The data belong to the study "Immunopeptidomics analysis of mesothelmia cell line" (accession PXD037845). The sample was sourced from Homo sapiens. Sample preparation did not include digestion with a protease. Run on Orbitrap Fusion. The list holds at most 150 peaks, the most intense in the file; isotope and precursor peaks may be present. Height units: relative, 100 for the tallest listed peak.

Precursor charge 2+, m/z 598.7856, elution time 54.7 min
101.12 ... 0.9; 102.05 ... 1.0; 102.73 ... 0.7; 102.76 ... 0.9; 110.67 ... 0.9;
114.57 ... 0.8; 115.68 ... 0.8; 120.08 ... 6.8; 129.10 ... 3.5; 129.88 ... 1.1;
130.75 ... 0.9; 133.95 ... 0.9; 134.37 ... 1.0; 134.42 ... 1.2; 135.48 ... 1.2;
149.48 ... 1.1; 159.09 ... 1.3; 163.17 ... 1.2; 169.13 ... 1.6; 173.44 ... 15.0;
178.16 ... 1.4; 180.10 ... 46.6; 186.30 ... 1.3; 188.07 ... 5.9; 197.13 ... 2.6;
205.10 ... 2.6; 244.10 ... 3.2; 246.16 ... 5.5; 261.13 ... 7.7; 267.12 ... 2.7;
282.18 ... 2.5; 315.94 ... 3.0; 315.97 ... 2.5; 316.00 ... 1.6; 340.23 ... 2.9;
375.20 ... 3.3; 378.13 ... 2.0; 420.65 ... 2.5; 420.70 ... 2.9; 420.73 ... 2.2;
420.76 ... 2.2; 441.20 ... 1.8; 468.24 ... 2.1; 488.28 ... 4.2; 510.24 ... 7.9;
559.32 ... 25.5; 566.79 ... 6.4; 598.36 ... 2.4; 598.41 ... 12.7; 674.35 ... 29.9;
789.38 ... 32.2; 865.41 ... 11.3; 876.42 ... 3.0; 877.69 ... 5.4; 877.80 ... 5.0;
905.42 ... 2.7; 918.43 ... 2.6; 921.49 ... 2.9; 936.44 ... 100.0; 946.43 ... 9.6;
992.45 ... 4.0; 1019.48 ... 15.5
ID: IM[+15.9949]FDDAIERA
Match probability: 99%
Close rivals: none found
Mods: oxidation on M2; Error: +1.9 ppm; Matched intensity: 56%; Cleavages seen: 7 of 9
Explained peaks: y8 (936.44), y7 (789.38), y6 (674.35), y5 (559.32), y9-64 (1019.48), b2 (261.13), imm F (120.08), p-64^2 (566.79), y2 (246.16), y4 (488.28), y3 (375.20), y8-18 (918.43), b2-64 (197.13), FDD internal (378.13), imm E (102.05)